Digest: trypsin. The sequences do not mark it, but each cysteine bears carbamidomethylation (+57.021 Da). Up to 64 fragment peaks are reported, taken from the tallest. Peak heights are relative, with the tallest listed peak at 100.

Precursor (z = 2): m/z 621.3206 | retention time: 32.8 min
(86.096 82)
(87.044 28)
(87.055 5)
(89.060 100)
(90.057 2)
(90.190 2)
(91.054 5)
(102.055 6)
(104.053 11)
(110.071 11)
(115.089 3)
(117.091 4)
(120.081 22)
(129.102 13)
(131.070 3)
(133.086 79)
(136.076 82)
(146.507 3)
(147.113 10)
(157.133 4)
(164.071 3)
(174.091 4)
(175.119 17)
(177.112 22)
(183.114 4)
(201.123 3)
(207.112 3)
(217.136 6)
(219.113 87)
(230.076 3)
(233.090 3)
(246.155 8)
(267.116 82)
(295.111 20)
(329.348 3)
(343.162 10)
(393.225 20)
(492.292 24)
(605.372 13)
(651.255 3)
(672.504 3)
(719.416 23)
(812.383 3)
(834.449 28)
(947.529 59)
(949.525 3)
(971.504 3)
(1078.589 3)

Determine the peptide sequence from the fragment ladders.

Neutral mass 1240.627 Da (precursor m/z 621.3206, 2+).

Here is the y series, read from the C-terminus and starting from water plus a proton (19.018):
y1 175.119: +156.101 = R
y2 246.155: +71.036 = A
y3 393.225: +147.070 = F
y4 492.292: +99.067 = V
y5 605.372: +113.080 = L/I
y6 719.416: +114.044 = N
y7 834.449: +115.033 = D
y8 947.529: +113.080 = L/I
y9 1078.589: +131.060 = M
From the final y ion to the whole peptide (MH+): 163.04 = Y

The match is YMLDNLVFAR (calculated mass 1240.627 Da). The mass differences alone cannot distinguish L from I.

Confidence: very strong
Marked peaks: 219.11: FA internal; 267.12: a2; 136.08: Imm-Y; 86.10: Imm-L/I; 947.53: y8; 834.45: y7; 492.29: y4; 719.42: y6; 120.08: Imm-F; 295.11: b2; 393.23: y3; 175.12: y1; 605.37: y5; 104.05: Imm-M; 343.16: LDN internal; 246.16: y2; 87.06: Imm-N; 1078.59: y9; 230.08: DN internal